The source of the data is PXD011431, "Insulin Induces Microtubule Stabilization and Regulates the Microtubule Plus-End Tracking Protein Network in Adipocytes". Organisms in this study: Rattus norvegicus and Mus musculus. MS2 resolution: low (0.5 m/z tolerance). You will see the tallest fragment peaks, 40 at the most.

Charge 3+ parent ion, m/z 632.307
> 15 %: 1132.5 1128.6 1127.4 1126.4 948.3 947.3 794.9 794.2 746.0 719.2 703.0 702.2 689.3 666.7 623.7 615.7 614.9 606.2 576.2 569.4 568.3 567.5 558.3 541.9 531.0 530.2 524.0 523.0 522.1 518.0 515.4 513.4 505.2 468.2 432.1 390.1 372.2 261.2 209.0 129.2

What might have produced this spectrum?
(-h2o)-EPVPSAAEGKEELADENK - 99%

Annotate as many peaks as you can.
| m/z | ion |
|---|---|
| 261.2 | y2 |
| 390.1 | y3 |
| 505.2 | y4 |
| 576.2 | y5 |
| 689.3 | y6 |
| 947.3 | y8 |
| 1132.5 | y10 |
| 666.7 | y12++ |
| 702.2 | y13++ |
| 746.0 | y14++ |
| 794.2 | y15++ |
| 209.0 | b2 |
| 372.2 | y3-H2O or y10-H2O+++ |
| 530.2 | y15+++ or b11-H2O++ |
| 948.3 | y8 isotope |

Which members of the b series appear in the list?
b2.

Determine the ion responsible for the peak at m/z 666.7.
m/z 666.7 represents y12++, namely the last 12 residues (AEGKEELADENK), charge 2+.

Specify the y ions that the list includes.
y2, y3, y4, y5, y6, y8, y10, y12, y13, y14 and y15.